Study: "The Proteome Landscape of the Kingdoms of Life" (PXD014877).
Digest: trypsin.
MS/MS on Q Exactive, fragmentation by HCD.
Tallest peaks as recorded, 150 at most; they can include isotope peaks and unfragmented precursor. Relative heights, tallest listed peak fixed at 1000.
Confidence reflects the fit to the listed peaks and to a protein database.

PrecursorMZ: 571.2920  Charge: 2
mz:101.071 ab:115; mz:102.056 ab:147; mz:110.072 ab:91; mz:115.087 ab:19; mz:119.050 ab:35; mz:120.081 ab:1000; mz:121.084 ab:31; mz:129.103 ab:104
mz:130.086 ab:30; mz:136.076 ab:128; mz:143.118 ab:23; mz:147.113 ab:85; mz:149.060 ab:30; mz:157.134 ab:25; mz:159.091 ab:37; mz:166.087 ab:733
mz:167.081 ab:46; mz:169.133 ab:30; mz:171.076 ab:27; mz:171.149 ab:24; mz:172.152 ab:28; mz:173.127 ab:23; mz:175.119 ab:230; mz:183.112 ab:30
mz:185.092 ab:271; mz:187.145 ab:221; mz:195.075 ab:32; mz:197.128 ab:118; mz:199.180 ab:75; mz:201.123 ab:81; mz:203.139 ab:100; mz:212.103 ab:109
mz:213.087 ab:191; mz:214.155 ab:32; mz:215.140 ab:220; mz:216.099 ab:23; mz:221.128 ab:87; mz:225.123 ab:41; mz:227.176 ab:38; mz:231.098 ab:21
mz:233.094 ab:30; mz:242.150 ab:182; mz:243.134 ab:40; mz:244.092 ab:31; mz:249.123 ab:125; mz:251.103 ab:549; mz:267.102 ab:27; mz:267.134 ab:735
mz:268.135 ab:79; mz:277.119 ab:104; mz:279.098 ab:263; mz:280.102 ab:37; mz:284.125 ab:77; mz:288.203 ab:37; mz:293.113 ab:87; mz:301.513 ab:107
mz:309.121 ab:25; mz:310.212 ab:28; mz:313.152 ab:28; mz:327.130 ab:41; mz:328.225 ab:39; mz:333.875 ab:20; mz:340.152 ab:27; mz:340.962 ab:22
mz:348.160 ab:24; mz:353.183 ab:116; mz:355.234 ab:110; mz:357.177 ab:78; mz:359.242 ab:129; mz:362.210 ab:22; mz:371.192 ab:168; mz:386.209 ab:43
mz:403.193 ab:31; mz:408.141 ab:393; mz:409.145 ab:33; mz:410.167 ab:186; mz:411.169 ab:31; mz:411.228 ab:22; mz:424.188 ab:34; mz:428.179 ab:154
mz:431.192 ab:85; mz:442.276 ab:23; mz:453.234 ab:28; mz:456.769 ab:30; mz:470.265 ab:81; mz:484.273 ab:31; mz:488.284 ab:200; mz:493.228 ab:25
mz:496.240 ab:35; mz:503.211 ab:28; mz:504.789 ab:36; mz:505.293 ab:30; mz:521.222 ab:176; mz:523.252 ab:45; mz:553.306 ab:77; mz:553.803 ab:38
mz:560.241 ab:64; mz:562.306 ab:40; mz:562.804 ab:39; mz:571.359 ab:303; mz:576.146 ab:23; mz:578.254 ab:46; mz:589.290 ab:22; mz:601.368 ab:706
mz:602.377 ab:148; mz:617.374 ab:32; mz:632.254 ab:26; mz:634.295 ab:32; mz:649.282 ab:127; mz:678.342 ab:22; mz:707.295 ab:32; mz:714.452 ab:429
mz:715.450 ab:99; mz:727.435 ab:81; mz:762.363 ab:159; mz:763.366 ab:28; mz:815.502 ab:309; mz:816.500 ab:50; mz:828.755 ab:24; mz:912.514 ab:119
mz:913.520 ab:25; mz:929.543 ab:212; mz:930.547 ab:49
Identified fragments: 120.081 [immonium F], 267.134 [y2], 166.087 [y1], 251.103 [a2], 408.141 [b3], 279.098 [b2], 521.222 [b4], 371.192 [int ELQ], 762.363 [b6], 102.056 [immonium E], 136.076 [immonium Y], 649.282 [b5], 249.123 [y2-H2O], 353.183 [int ELQ-H2O], 101.071 [immonium Q], 355.234 [int LQL], 268.135 [y2 M+1], 328.225 [int LIT], 280.102 [b2 M+1], 409.145 [b3 M+1], 121.084 [immonium F M+1], 484.273 [int ELQL], 763.366 [b6 M+1], 310.212 [int LIT-H2O], 503.211 [b4-H2O], 632.254 [b5-NH3], 493.228 [a4], 362.210 [y3-H2O]
Proposed peptides:
  DYELQLITF	99%
Molecular formula: C54H80N10O17; Calculated monoisotopic mass: 1140.5703 Da; Precursor mass error: -0.7 ppm; Explained intensity: 41%; Backbone bonds with an ion: 7 of 8; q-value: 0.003; Protein's organism: Gallus gallus; Precursor neutral mass: 1140.569 Da; Peptide ends: one end was not made by the enzyme